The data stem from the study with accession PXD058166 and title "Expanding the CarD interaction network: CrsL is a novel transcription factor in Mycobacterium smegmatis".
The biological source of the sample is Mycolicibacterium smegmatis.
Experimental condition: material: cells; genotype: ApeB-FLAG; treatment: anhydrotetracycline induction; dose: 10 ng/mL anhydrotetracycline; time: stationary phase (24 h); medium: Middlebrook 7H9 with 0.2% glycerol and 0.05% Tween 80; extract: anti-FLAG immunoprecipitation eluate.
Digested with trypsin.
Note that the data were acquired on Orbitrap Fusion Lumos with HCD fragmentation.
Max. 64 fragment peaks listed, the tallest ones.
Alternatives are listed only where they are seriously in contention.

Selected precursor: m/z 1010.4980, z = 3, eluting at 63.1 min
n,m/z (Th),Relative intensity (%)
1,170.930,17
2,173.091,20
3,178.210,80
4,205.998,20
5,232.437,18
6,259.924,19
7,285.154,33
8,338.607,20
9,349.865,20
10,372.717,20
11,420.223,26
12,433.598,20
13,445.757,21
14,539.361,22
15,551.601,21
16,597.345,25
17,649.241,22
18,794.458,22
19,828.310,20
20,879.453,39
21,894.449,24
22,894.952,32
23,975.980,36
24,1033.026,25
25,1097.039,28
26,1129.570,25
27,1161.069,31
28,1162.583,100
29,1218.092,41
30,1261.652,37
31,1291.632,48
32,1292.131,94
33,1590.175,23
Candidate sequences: {"LGNYFNQELYGRPTDVPWGLEIYER": "90%"}
Molecular formula: C140H201N35O41 | Precursor mass error: +0.1 ppm | Bond coverage: 10 of 24 | Taxon: Mycolicibacterium smegmatis
Matched peaks: b3 = 285.154 | y7 = 879.453 | y15++ = 894.449 | y15++ M+1 = 894.952 | y16++ = 975.980 | y18++ = 1097.039 | b20++ = 1161.069 | y9 = 1162.583 | y20++ = 1218.092 | y10 = 1261.652 | y21++ = 1291.632 | y21++ M+1 = 1292.131